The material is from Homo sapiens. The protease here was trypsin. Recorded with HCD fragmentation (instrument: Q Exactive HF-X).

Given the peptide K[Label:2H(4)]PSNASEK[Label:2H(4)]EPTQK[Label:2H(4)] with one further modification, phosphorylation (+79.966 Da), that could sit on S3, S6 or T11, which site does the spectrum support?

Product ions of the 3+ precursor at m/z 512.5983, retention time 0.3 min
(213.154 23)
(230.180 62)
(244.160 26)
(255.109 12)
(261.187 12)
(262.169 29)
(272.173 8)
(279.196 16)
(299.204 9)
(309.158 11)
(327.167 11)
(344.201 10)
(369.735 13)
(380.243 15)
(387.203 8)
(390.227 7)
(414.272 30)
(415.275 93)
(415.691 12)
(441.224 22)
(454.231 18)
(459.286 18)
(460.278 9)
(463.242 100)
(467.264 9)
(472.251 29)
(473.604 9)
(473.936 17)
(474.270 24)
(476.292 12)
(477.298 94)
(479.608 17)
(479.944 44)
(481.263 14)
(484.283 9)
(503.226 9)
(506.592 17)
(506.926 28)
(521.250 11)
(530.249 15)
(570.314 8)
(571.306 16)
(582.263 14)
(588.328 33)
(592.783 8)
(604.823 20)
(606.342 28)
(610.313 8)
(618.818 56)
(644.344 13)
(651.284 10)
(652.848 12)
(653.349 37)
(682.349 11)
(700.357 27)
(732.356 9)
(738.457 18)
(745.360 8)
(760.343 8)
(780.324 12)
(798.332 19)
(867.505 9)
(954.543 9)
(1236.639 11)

S3 bears the modification, and the peptide is K[Label:2H(4)]PS[Phospho]NASEK[Label:2H(4)]EPTQK[Label:2H(4)]. y10++ at 570.314, b5+ at 582.263 and y8+ at 954.543 can be matched with the modification on S3, but not with it on S6. Ion(s) y4+ at 477.298, y5+ at 606.342 and b7+ at 798.332: match for S3, no match for T11.

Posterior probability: 0.90
Annotation: y2+ at 279.20 | y3+ at 380.24 | y4+ at 477.30 | y5+ at 606.34 | y6+ at 738.46 | y6++ at 369.74 | y7+ at 867.51 | y8+ at 954.54 | y10++ at 570.31 | b2+ at 230.18 | b5+ at 582.26 | b7+ at 798.33 | b9++ at 530.25 | y2-H2O+ at 261.19 | y2-NH3+ at 262.17 | y4-H2O+ at 459.29 | y4-NH3+ at 460.28 | y5-H2O+ at 588.33 | y11-H3PO4++ at 604.82 | y12-H3PO4++ at 653.35 | b2-NH3+ at 213.15 | b3-H3PO4+ at 299.20 | b5-H3PO4+ at 484.28 | b6-H3PO4+ at 571.31 | b6-H2O+ at 651.28 | b7-H3PO4+ at 700.36 | b7-H2O+ at 780.32 | b9-H3PO4++ at 481.26 | b9-H2O++ at 521.25 | b12-H3PO4++ at 644.34 | parent-H3PO4+++ at 479.94 | parent-H2O+++ at 506.59 | parent-NH3+++ at 506.93 | internal PTQ-H2O at 309.16 | internal PTQ at 327.17